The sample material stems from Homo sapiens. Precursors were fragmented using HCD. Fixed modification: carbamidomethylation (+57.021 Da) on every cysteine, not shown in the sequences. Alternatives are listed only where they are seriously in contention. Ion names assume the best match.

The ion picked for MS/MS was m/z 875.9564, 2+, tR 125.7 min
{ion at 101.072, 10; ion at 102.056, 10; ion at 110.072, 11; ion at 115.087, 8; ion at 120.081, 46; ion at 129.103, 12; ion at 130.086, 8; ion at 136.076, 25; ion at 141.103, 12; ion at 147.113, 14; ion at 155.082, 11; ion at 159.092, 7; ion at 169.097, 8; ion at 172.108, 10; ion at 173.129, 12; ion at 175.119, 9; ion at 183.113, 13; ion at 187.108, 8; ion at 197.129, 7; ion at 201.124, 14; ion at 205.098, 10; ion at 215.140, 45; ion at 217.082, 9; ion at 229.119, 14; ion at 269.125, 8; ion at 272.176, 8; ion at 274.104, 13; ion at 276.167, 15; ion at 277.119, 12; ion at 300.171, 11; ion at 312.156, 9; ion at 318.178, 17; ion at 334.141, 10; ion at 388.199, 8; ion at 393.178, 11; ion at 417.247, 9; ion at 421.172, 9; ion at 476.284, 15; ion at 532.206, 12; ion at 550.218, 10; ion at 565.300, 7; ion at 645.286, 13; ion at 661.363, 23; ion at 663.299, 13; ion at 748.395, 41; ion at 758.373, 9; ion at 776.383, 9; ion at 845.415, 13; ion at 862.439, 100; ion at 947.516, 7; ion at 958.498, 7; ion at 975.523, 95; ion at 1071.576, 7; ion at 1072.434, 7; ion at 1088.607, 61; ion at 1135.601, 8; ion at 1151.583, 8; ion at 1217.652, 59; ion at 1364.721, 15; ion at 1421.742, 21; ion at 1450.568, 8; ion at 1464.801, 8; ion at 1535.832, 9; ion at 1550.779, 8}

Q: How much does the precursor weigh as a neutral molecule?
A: M = (m/z − 1.00728) × 2 = 1749.898 Da.

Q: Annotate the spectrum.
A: 276.167 is y2 | 476.284 is y4 | 661.363 is y6 | 748.395 is y7 | 862.439 is y8 | 975.523 is y9 | 1088.607 is y10 | 1217.652 is y11 | 1364.721 is y12 | 1421.742 is y13 | 1550.779 is y14 | 201.124 is b2 | 663.299 is b6 | 776.383 is b7 | 102.056 is y1-H2O | 845.415 is y8-NH3 | 958.498 is y9-NH3 | 1071.576 is y10-NH3 | 183.113 is b2-H2O | 312.156 is b3-H2O | 645.286 is b6-H2O | 758.373 is b7-H2O | 173.129 is a2 | 205.098 is internal GF | 217.082 is internal SE | 274.104 is internal SEG | 277.119 is internal FE | 334.141 is internal EGF | 421.172 is internal SEGF | 101.072 is immonium Q | 120.081 is immonium F

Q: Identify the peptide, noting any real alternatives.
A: ISEGFELLNSGQSIRT (confidence 0.99)

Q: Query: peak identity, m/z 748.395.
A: The m/z 748.395 peak is y7, meaning the last 7 residues (SGQSIRT), charge 1+.

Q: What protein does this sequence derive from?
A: All-trans-retinol dehydrogenase [NAD(+)] ADH7 (ADH7, P40394), residues 367 to 382.